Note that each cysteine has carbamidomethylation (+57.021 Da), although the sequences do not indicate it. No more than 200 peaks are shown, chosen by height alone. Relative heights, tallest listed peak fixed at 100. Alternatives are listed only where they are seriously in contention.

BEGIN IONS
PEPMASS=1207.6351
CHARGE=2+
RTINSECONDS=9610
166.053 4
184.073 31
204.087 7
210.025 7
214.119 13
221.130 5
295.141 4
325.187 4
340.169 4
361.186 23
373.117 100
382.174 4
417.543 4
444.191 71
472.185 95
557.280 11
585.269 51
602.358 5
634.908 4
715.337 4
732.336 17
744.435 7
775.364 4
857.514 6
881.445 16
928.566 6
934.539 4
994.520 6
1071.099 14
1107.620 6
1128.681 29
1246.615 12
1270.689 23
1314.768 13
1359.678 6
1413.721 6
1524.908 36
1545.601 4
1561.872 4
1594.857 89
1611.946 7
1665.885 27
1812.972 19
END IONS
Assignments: y7 (881.445) | y8 +L (994.520) | y9 +I (1107.620) | y10 +Y (1270.689) | y13 +PNI (1594.857) | y14 +A (1665.885) | y15 +F (1812.972) | b3-17 (373.117) | b4-17 (472.185) | b5-17 (585.269) | b6-17 (732.336) | internal PNI (325.187)
Best match: QNM(+15.99)VLFAPNIYILNYLQSTR (90%)
Formula: C110H172N28O31S; Calculated monoisotopic mass: 2413.2464 Da; Mass error: +3.8 ppm; Intensity explained: 56%; Bond coverage: 7 of 19; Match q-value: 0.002; Measured neutral mass: 2413.256 Da; Peptide ends: one end was not made by the enzyme; Order taken from the database: Q1-L5, P8-I10, N14-R20

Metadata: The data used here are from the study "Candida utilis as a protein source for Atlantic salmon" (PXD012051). Taxonomy: Salmo salar. Recorded for this sample: material: blood plasma. Protein digestion was performed with trypsin. Data were collected on Q Exactive.